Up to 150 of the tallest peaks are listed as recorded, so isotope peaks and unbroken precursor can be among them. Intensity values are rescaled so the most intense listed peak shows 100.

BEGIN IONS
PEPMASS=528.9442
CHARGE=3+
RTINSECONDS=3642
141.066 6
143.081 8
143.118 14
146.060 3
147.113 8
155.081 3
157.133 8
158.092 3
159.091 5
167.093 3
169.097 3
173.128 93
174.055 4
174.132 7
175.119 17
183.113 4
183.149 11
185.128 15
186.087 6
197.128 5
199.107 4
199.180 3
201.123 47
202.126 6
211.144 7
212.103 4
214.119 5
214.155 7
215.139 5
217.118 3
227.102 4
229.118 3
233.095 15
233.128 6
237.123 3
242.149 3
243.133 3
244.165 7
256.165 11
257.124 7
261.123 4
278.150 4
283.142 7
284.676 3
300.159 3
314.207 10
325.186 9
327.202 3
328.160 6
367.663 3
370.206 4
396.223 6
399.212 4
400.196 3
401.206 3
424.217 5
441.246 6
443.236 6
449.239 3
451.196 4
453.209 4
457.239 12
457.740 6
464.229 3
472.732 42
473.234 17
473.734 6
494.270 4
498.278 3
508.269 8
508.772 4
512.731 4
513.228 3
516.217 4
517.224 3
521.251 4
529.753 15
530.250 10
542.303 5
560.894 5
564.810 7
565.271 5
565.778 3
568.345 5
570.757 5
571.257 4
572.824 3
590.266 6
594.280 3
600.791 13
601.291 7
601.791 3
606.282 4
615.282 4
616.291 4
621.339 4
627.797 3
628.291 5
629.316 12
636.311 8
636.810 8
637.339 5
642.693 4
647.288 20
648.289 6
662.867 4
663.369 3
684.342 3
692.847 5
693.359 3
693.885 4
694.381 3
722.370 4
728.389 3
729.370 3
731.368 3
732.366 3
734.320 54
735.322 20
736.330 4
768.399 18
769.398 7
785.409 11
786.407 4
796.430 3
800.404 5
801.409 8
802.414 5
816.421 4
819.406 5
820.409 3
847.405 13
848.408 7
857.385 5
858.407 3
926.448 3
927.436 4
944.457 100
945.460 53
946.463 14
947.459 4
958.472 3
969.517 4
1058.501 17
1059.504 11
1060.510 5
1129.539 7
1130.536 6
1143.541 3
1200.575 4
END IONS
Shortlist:
1) SILAAANPISGHYDR [high]
Formula: C69H109N21O22; Precursor mass error: +3.3 ppm; Matched intensity: 64%; Cleavages seen: 12 of 14; Protein match: DNA replication licensing factor MCM6 (MCM6, Q14566); Location: 498-512; Taxon: Homo sapiens; Observed mass: 1583.811 Da; Order not shown by the fragments: S1-I2, Y13-D14
Labelled peaks: 143.081 is int(AA) | 157.133 is int(LA-CO) | 158.092 is y1-NH3+ | 173.128 is a2+ | 174.132 is a2+ 13C | 175.119 is y1+ | 183.113 is b2-H2O+ | 183.149 is int(PI-CO) | 185.128 is int(LA) | 186.087 is int(AN) | 201.123 is b2+ | 202.126 is b2+ 13C | 211.144 is int(PI) | 212.103 is int(NP) | 214.119 is int(AAA) | 256.165 is int(LAA) | 257.124 is int(AAN) | 283.142 is int(ANP) | 314.207 is b3+ | 325.186 is int(NPI) | 327.202 is int(LAAA) | 328.160 is int(AAAN) | 367.663 is y6++ | 396.223 is int(ANPI) | 453.209 is y3+ | 472.732 is y8++ | 473.234 is y8++ 13C | 473.734 is y8++ 13C2 | 565.271 is y10++ | 565.778 is y10++ 13C | 590.266 is y4+ | 600.791 is y11++ | 601.291 is y11++ 13C | 601.791 is y11++ 13C2 | 627.797 is y12-NH3++ | 636.311 is y12++ | 636.810 is y12++ 13C | 647.288 is y5+ | 648.289 is y5+ 13C | 684.342 is y13-NH3++ | 692.847 is y13++ | 734.320 is y6+ | 735.322 is y6+ 13C | 736.330 is y6+ 13C2 | 847.405 is y7+ | 848.408 is y7+ 13C | 926.448 is y8-H2O+ | 927.436 is y8-NH3+ | 944.457 is y8+ | 945.460 is y8+ 13C | 946.463 is y8+ 13C2 | 947.459 is y8+ 13C3 | 1058.501 is y9+ | 1059.504 is y9+ 13C | 1060.510 is y9+ 13C2 | 1129.539 is y10+ | 1130.536 is y10+ 13C | 1200.575 is y11+

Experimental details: The sample was prepared from Homo sapiens. Recorded for this sample: strain: NB4; material: cells; medium: RPMI-1640; method: label-free nanoLC-MS/MS, Q Exactive, Top10 HCD. Fragmentation by HCD.